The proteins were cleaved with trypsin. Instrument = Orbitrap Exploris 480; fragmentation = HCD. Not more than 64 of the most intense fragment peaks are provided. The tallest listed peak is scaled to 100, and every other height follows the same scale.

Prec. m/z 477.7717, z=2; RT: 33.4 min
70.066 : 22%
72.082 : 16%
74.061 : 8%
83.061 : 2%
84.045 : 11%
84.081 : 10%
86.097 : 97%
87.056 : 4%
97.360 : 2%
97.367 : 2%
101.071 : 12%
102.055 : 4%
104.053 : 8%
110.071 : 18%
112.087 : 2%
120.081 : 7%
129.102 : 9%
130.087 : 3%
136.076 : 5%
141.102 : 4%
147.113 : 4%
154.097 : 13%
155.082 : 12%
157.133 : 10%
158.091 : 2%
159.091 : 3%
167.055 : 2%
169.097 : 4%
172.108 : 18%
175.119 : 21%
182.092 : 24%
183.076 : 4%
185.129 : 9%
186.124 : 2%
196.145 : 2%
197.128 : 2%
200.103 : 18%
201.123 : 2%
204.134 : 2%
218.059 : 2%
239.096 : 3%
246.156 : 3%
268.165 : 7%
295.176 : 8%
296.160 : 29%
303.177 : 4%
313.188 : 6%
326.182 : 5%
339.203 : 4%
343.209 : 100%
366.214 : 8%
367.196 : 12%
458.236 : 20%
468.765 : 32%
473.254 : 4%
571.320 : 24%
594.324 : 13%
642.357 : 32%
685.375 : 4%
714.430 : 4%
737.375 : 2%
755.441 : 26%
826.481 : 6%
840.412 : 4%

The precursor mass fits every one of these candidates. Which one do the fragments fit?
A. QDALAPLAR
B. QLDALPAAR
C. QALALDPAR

Choose C, QALALDPAR. Matches (b and y ions) = 3 for A, 3 for B and 10 for C.

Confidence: 99%
Peak labels:
y3 343.209
Imm-L/I 86.097
p-H2O++ 468.765
y6 642.357
b3-NH3 296.160
y7 755.441
b2-H2O 182.092
y5 571.320
Imm-P 70.066
y1 175.119
y4 458.236
a2 172.108
b2 200.103
b6-H2O 594.324
b4-NH3 367.196
a1 101.071
Imm-Q-NH3 84.045
int. AL-CO 157.133
int. AL 185.129
b3-H2O 295.176
b4-H2O 366.214
b3 313.188
y8 826.481
y3-NH3 326.182
b2-NH3 183.076
int. PA-CO 141.102
int. PA 169.097
y2 246.156
Imm-R-NH3 112.087
y1-NH3 158.091